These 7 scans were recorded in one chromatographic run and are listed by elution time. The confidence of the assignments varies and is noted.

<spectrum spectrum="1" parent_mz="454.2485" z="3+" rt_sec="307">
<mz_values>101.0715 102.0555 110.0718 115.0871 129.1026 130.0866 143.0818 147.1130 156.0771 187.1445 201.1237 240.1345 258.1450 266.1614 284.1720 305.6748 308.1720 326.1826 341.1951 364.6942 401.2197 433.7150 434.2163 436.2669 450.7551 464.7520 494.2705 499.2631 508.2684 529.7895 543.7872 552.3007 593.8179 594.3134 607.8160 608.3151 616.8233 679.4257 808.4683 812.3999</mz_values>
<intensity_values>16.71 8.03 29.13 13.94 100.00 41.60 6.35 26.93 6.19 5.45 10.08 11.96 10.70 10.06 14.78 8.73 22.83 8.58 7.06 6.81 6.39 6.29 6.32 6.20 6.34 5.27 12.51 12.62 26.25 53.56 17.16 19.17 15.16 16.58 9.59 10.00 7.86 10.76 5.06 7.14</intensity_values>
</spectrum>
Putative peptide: unidentified
Observed mass: 1359.724 Da

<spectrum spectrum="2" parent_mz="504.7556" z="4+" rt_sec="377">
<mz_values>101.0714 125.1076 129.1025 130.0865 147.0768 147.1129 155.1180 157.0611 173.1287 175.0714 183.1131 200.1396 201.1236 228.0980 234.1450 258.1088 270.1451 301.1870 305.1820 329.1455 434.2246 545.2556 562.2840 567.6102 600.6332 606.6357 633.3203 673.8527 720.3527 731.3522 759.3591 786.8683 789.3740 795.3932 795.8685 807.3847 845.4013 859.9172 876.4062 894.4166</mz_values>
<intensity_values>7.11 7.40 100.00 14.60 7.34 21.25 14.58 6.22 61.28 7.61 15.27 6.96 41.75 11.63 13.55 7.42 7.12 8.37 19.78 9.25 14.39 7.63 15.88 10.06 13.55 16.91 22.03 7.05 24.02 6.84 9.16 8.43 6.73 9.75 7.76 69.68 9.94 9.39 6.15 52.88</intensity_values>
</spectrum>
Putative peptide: unassigned
Observed mass: 2014.993 Da

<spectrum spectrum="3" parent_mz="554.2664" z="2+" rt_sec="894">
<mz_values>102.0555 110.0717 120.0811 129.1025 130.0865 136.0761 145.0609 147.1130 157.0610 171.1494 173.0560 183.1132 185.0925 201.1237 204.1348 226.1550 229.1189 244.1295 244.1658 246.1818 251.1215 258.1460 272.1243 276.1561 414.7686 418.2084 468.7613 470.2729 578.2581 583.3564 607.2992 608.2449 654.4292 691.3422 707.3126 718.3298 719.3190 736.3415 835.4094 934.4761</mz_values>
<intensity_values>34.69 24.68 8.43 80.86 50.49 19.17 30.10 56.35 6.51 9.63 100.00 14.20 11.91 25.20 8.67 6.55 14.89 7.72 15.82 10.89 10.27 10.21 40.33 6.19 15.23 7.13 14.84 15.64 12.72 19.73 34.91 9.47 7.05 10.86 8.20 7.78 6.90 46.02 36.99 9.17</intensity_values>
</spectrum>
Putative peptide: none found
Observed mass: 1106.518 Da

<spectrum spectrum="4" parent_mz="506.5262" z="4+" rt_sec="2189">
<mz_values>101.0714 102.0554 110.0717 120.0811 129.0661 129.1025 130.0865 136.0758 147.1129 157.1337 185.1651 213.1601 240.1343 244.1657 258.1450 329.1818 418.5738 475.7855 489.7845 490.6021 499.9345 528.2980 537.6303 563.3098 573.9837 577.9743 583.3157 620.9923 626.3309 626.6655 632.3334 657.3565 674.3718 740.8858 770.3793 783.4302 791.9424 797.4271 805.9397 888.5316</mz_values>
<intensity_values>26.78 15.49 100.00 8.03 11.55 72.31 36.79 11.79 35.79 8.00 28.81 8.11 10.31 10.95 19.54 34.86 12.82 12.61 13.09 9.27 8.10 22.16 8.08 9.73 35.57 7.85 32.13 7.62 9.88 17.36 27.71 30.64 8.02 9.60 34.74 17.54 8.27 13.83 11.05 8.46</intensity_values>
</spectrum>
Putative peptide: no peptide assigned
Observed mass: 2022.076 Da

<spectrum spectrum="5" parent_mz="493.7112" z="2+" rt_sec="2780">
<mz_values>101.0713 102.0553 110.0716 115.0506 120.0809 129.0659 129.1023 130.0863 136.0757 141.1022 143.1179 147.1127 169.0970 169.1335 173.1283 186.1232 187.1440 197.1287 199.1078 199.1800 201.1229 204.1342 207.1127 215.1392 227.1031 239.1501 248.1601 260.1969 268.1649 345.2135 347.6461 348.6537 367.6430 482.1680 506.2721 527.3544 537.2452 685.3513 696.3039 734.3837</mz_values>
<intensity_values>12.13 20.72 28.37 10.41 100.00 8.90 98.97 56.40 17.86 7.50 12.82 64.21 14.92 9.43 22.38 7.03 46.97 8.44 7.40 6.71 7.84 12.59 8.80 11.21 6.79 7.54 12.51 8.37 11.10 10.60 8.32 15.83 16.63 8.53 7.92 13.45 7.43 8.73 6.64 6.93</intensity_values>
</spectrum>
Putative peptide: no peptide assigned
Observed mass: 985.408 Da

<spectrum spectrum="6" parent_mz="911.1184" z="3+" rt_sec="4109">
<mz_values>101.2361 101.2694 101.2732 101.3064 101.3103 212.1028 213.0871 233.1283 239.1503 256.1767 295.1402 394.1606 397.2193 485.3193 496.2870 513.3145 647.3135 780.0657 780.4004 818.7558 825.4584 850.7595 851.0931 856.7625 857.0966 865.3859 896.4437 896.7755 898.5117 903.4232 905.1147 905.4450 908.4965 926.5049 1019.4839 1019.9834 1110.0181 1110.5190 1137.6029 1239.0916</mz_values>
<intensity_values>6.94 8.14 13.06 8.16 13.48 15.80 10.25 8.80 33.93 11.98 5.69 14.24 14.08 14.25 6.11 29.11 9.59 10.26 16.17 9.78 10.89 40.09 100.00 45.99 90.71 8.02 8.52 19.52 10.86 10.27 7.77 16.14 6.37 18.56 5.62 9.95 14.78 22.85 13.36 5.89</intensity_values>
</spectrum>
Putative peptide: VRTGVPSQTPNPYANQRSMPRPDY
ID confidence: high, 90%
Mods: none
Calculated mass: 2730.3296 Da
Share of listed intensity explained: 38%
Observed mass: 2730.333 Da
Order not fixed by the main ion series: V1-R2, T3-V5, P6-Q8, P10-N11, P12-R17, S18-M19, P20-R21, P22-Y24
Annotation: 394.1606: y3 +PDY, 647.3135: y5 +PR, 865.3859: y7 +SM, 903.4232: y15^2, 1110.0181: y19^2, 256.1767: b2 +VR, 513.3145: b5 +TGV, 825.4584: b8 +PSQ, 926.5049: b9 +T, 1137.6029: b11 +PN, 239.1503: b2-NH3, 397.2193: b4-NH3, 496.2870: b5-NH3, 908.4965: b9-H2O, 485.3193: a5, 898.5117: a9, 905.1147: precursor-H2O^3, 905.4450: precursor-NH3^3, 1110.5190: y19^2 13C

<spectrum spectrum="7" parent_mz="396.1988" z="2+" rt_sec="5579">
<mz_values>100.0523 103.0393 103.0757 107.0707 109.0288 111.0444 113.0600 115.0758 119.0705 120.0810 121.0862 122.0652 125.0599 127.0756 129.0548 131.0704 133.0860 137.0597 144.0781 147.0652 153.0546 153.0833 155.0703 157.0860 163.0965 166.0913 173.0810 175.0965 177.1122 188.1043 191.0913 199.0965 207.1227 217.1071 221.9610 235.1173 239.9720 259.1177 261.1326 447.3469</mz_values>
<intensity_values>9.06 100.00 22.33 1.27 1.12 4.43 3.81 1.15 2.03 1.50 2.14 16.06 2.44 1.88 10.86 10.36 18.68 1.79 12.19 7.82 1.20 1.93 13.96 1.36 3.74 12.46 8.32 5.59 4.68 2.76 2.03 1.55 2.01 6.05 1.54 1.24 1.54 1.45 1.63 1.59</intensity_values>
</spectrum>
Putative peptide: no reliable match
Observed mass: 790.383 Da

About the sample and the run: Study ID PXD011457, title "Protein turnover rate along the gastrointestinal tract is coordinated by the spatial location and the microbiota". This one is from Mus musculus. Proteolysis was carried out with trypsin. MS2 fragmentation method: HCD.